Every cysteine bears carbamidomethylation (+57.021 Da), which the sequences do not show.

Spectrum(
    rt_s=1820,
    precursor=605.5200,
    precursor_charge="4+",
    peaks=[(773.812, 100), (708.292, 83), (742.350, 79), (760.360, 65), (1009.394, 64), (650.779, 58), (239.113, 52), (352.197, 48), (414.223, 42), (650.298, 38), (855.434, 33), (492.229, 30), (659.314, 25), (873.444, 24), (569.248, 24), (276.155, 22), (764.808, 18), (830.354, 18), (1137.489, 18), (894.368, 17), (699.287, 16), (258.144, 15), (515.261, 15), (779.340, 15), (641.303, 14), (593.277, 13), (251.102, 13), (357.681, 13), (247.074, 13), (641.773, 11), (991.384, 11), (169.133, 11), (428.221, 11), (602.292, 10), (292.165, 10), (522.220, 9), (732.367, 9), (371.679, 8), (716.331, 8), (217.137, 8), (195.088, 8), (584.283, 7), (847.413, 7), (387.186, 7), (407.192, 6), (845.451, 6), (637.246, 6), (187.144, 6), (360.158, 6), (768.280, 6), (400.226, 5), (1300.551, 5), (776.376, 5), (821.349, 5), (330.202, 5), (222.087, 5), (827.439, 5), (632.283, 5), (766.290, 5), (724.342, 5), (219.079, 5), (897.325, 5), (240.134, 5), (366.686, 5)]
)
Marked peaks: {"276.16": "y2 +EK", "492.23": "y4 +SE", "593.28": "y5 +T", "650.30": "y6 +G", "779.34": "y7 +E", "894.37": "y8 +D", "1009.39": "y9 +D", "1137.49": "y10 +K", "569.25": "y10++", "1300.55": "y11 +Y", "650.78": "y11++", "708.29": "y12++ +D", "773.81": "y13++ +M", "830.35": "y14++ +L", "239.11": "b2 +TH", "352.20": "b3 +I", "515.26": "b4 +Y", "602.29": "b5 +S", "659.31": "b6 +G", "760.36": "b7 +T", "873.44": "b8 +L", "258.14": "y2-H2O", "387.19": "y3-H2O", "632.28": "y6-H2O", "991.38": "y9-H2O", "641.77": "y11-H2O++", "699.29": "y12-H2O++", "764.81": "y13-H2O++", "821.35": "y14-H2O++", "584.28": "b5-H2O", "641.30": "b6-H2O", "742.35": "b7-H2O", "371.68": "b7-H2O++", "855.43": "b8-H2O", "428.22": "b8-H2O++", "732.37": "a7", "845.45": "a8", "219.08": "int. MD-CO", "247.07": "int. MD", "251.10": "int. YS", "292.17": "int. YK", "360.16": "int. LMD", "407.19": "int. DYK", "522.22": "int. DYKD"}
Proposed peptide: THIYSGTLMDYKDDEGTSEEK, 99%
Chemical formula: C102H155N25O41S
Theoretical neutral mass: 2418.0533 Da
Precursor mass error: -1.0 ppm
Protein match: Tyrosine-protein kinase JAK1 (JAK1, P23458)
Organism: Homo sapiens
Measured neutral mass: 2418.051 Da
Stretches of unproven order: T1-H2, S18-E19, E20-K21

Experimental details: The sample comes from Homo sapiens. Sample details: strain: A549; material: cells; treatment: TNF-alpha; extract: FLAG-TNF receptor complex pull-down, in-gel digestion; method: SILAC labelling; fraction: 2. Proteins were proteolysed with trypsin. The technique used to fragment the peptides was HCD.